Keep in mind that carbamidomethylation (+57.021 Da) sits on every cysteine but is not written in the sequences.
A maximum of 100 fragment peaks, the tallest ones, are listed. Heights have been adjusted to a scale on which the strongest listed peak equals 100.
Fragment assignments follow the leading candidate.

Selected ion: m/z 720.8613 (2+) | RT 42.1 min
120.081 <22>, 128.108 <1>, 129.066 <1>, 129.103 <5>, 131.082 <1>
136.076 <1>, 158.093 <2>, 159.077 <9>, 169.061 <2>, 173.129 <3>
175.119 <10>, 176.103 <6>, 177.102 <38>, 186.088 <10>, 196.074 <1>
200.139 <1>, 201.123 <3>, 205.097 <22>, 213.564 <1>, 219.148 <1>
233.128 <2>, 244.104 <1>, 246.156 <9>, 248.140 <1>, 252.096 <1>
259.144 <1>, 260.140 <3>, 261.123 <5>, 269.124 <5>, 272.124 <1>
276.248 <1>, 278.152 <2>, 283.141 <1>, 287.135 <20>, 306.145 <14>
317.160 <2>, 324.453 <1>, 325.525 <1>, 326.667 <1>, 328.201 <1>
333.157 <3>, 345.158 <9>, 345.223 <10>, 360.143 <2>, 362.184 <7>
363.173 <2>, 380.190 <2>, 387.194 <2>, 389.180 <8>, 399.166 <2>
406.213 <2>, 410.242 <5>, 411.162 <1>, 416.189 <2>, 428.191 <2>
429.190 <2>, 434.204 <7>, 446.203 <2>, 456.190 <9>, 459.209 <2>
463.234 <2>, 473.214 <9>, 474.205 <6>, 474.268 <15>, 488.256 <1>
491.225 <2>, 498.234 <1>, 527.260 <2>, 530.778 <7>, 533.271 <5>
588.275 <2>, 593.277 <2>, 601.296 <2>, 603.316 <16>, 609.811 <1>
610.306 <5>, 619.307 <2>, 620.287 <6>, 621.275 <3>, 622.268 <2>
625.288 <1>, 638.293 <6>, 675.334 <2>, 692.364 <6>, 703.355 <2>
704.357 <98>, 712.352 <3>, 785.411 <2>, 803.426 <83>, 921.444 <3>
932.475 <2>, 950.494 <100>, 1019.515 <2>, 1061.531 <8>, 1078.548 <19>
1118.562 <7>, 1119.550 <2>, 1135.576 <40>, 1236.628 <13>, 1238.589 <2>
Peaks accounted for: 175.119 [y1], 246.156 [y2], 345.223 [y3], 474.268 [y4], 704.357 [y6], 803.426 [y7], 950.494 [y8], 1078.548 [y9], 1135.576 [y10], 1236.628 [y11], 205.097 [b2], 306.145 [b3], 491.225 [b5], 638.293 [b6], 158.093 [y1-NH3], 328.201 [y3-NH3], 785.411 [y7-H2O], 1061.531 [y9-NH3], 530.778 [y9-H2O^2], 609.811 [y11-H2O^2], 610.306 [y11-NH3^2], 345.158 [b4-H2O], 473.214 [b5-H2O], 620.287 [b6-H2O], 177.102 [a2], 278.152 [a3], 712.352 [precursor-NH3^2], 131.082 [TG-CO internal], 159.077 [TG internal], 173.129 [VT-CO internal], 186.088 [GQ internal], 201.123 [VT internal], 269.124 [TGQ-H2O internal], 287.135 [TGQ internal], 333.157 [GQF internal], 360.143 [TEE internal], 434.204 [FTGQ internal], 459.209 [VTEE internal], 120.081 [imm F]
Peptide candidates: {"GFTGQFVTEEVAR": "almost certain, 99%"}
PTMs: none
Theoretical neutral mass: 1439.7045 Da
Mass error: +2.5 ppm
Backbone bonds with an ion: 10 of 12
Protein match: Saccharopine dehydrogenase-like oxidoreductase (SCCPDH, Q8NBX0)
Location: 17-29
Taxon: Homo sapiens
Precursor neutral mass: 1439.708 Da

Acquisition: Taxon: Homo sapiens. These are HCD spectra.